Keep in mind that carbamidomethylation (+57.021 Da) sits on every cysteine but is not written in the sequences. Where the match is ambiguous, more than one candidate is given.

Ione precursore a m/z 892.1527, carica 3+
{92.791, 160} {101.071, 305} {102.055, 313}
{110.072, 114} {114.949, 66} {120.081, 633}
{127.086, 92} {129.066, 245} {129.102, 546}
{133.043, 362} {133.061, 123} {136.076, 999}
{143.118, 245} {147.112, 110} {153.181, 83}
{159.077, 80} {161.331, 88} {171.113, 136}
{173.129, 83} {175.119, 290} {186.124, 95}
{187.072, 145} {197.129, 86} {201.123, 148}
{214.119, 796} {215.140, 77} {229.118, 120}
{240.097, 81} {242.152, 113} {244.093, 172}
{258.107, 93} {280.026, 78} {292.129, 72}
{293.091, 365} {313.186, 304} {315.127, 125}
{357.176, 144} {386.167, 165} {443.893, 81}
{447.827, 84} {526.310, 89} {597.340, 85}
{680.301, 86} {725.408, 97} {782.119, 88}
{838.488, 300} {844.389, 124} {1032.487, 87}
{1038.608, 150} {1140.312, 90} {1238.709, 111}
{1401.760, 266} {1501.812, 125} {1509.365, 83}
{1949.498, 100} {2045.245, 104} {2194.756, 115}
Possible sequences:
1. GAAGEQLSFAAGLVYSLSLLQATLHR with an M+1 precursor, 90%
Theoretical neutral mass: 2672.4286 Da; Bonds covered: 9 of 25; Source protein: Dynactin subunit 1 (DCTN1, Q14203); Protein's organism: Homo sapiens; Order not fixed by the main ion series: G1-A2, A3-E5, Q6-Y15, S16-L17, S18-L19, T23-H25
Marked peaks: 101.07 [a2], 102.06 [imm. E], 110.07 [imm. H], 120.08 [imm. F], 129.07 [b2], 136.08 [imm. Y], 175.12 [y1], 240.10 [int AGE-H2O], 242.15 [int AGL], 258.11 [int AGE], 313.19 [int LQA], 315.13 [int GEQ], 386.17 [b5], 526.31 [y4], 597.34 [y5], 725.41 [y6], 838.49 [y7], 844.39 [b9-NH3], 1038.61 [y9], 1238.71 [y11]

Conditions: Sample source (organism): Homo sapiens. Recorded for this sample: material: exosomes. Proteins were cut into peptides with trypsin. These are HCD spectra.